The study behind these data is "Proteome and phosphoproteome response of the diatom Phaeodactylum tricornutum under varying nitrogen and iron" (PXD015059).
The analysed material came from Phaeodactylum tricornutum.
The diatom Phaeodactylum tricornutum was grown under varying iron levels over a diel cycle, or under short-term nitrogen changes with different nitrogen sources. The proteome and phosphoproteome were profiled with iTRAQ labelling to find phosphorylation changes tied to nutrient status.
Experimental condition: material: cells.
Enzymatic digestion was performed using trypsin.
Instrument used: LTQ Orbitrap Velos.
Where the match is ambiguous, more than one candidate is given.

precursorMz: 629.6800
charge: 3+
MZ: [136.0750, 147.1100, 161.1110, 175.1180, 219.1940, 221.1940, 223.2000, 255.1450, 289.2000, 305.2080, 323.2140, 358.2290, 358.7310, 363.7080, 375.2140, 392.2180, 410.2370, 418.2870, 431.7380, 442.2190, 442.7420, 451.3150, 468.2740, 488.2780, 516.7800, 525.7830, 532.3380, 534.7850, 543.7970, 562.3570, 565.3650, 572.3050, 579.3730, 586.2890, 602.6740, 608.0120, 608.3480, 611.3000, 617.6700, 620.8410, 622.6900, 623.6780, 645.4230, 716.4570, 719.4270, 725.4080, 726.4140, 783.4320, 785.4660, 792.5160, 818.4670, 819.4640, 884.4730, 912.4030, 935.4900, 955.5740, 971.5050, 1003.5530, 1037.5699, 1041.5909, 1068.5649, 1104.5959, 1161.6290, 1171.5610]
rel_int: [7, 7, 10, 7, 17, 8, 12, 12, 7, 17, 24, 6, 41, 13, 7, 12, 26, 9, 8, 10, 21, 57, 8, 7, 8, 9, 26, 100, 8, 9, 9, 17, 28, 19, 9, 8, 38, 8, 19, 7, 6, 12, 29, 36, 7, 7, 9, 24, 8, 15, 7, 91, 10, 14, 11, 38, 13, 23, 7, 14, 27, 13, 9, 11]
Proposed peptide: (+304.21)-INIACPSTGM(+15.99)QK(+304.21), probability 99%
Elemental formula: C66[13C]14H139N21[15N]2O24S2
Calculated monoisotopic mass: 1886.0215 Da
Cleavages seen: 10 of 11
Annotated peaks:
m/z 363.7080: y3++
m/z 392.2180: y4++
m/z 442.7420: y5++
m/z 451.3150: y1
m/z 525.7830: y7-H2O++
m/z 532.3380: b2
m/z 534.7850: y7++
m/z 579.3730: y2
m/z 586.2890: y8++
m/z 608.3480: parent-CH4SO+++
m/z 623.6780: parent-H2O+++
m/z 645.4230: b3
m/z 716.4570: b4
m/z 719.4270: y4-CH4SO
m/z 726.4140: y3
m/z 783.4320: y4
m/z 819.4640: b5
m/z 884.4730: y5
m/z 971.5050: y6
m/z 1003.5530: b7
m/z 1068.5649: y7
m/z 1104.5959: b8
m/z 1161.6290: b9
m/z 1171.5610: y8